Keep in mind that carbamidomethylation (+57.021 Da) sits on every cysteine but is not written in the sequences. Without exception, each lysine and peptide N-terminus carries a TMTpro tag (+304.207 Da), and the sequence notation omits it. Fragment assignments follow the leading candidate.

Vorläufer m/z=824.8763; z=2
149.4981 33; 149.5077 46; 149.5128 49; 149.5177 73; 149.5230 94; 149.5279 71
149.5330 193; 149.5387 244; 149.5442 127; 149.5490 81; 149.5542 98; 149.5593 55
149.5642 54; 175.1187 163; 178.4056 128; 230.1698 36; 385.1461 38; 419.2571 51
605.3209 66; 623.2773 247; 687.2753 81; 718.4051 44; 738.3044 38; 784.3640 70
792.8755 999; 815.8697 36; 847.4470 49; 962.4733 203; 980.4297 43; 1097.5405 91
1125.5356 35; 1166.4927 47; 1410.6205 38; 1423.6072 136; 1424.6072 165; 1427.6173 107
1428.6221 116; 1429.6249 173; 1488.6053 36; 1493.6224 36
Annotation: 175.12 y1 +R, 687.28 y5, 419.26 b1 +N, 605.32 b3 +GE, 718.41 b4 +L, 847.45 b5 +E, 962.47 b6 +D, 1125.54 b7 +Y, 623.28 y5-CH4SO, 738.30 y6-CH4SO, 980.43 y8-CH4SO, 1166.49 y10-CH4SO, 1097.54 a7, 792.88 prec-CH4SO 2+, 815.87 prec-H2O 2+
Peptide: NGELEDYM[Oxidation]SDR (secure, 99%)
Mods: oxidation on M8 | Elemental formula: C61[13C]7H106N16[15N]2O27S | Theoretical neutral mass: 1647.7371 Da | Intensity explained: 49% | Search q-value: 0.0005 | Protein match: DNA repair protein XRCC1 (XRCC1, P18887) | Species: Homo sapiens | Peptide ends: one end was not made by the enzyme | Residues the ladder does not order: G2-E3, M8-D10

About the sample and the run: Taxon: Homo sapiens. Cleavage enzyme: trypsin. Mass spectrometer Orbitrap Fusion Lumos, fragmentation HCD.